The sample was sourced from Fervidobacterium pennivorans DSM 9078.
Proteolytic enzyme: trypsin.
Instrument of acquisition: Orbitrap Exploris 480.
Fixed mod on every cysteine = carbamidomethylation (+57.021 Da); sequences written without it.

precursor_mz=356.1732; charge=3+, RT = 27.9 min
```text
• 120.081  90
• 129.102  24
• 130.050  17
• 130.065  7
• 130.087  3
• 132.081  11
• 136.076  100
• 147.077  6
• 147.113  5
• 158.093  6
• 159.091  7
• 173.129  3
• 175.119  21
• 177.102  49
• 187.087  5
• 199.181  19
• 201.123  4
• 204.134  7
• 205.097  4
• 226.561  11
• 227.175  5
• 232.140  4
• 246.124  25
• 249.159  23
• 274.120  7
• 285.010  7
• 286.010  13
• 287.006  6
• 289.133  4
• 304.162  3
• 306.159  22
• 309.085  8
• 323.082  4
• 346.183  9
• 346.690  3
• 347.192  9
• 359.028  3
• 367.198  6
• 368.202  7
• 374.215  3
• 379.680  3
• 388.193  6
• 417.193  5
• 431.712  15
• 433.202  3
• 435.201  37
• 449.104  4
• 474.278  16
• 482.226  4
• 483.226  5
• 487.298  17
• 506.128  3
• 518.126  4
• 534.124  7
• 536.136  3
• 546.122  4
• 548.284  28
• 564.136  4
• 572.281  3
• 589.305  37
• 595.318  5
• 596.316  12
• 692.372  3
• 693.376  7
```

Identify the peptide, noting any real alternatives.
  GFSWDKNGR 0.99

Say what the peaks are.
120.081 is imm. F, 177.102 is a2+, 589.305 is y5+, 175.119 is y1+, 474.278 is y4+, 431.712 is y7++, 346.183 is y3+, 159.091 is imm. W, 274.120 is b3-H2O+, 158.093 is y1-NH3+, 388.193 is y6++, 187.087 is b2-H2O+, 232.140 is y2+, 205.097 is b2+, 572.281 is y5-NH3+, 379.680 is y6-NH3++

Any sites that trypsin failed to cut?
It contains 1, located after K6.

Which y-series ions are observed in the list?
y1, y2, y3, y4, y5, y6 and y7.